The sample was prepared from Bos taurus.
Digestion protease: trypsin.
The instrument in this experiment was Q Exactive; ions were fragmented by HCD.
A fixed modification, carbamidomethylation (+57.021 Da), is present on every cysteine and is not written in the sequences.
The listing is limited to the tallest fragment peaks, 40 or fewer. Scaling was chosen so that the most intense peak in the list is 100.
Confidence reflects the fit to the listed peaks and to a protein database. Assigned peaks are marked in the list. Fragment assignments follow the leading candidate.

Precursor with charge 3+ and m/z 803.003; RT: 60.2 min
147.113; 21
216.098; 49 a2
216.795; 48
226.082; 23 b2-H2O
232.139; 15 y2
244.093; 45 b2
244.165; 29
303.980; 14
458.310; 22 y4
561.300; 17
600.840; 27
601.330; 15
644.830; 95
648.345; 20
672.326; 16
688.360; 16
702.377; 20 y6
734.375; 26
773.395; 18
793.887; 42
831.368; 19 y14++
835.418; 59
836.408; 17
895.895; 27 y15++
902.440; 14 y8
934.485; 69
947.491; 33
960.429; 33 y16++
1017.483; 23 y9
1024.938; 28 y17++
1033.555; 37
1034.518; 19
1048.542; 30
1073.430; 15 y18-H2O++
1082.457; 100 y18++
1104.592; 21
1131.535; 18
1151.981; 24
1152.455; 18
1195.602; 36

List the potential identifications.
NEDEEEEEEEKDEAEDLLGR
Posterior probability: 0.99

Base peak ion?
The annotation at m/z 1082.457 is y18++, which stands for the last 18 residues (DEEEEEEEKDEAEDLLGR), charge 2+.

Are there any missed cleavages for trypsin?
1 found, after K11.